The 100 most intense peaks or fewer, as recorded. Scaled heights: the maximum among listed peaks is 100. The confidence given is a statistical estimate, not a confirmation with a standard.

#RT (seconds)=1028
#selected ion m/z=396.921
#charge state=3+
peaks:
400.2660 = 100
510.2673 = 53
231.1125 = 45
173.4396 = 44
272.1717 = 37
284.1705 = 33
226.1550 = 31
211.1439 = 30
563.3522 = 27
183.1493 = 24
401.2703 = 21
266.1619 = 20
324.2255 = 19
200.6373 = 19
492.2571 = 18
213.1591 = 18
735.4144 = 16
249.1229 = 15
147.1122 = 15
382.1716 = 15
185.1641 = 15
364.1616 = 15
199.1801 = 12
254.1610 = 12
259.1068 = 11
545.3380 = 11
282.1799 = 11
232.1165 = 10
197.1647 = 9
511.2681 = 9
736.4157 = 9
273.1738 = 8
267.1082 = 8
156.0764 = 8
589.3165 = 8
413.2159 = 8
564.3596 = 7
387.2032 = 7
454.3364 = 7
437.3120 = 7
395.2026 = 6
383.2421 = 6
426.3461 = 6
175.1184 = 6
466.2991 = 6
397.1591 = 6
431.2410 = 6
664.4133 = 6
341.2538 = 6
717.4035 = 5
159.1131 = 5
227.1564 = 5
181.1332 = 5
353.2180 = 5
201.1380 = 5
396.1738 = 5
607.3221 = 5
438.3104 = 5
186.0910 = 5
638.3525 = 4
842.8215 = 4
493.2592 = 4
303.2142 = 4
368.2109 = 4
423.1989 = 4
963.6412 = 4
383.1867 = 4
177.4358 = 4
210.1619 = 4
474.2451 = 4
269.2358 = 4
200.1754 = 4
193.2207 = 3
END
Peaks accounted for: y1 = 147.1122, a2 = 200.1754, b2-H2O = 210.1619, b2-NH3 = 211.1439, y2-H2O = 266.1619, y2 = 284.1705, b3-NH3 = 324.2255, b3 = 341.2538, int. PEH = 364.1616, y6²⁺ = 368.2109, y3-H2O = 395.2026, y3 = 413.2159, a4 = 426.3461, b4-NH3 = 437.3120, b4 = 454.3364, y4-H2O = 492.2571, y4-H2O isotope = 493.2592, y4 = 510.2673, y4 isotope = 511.2681, y5 = 638.3525, y6-H2O = 717.4035, y6 = 735.4144, y6 isotope = 736.4157
Peptide: KVLLPKPEHK (secure)
Modifications: none; Elemental formula: C56H97N15O13; Calculated mass: 1187.7390 Da; Cleavages seen: 7 of 9; Protein: Polyribonucleotide nucleotidyltransferase (pnp, Q18BI4); Protein positions: 692-701; Species: Clostridioides difficile

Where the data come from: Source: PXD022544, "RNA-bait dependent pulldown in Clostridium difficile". The biological source of the sample is Clostridioides difficile 630. Experimental condition: strain: 630; material: cell lysate; extract: RNA-bait pull-down eluate (streptavidin beads). The sample was digested using trypsin. Fragment spectra were generated by HCD and measured on Orbitrap Fusion.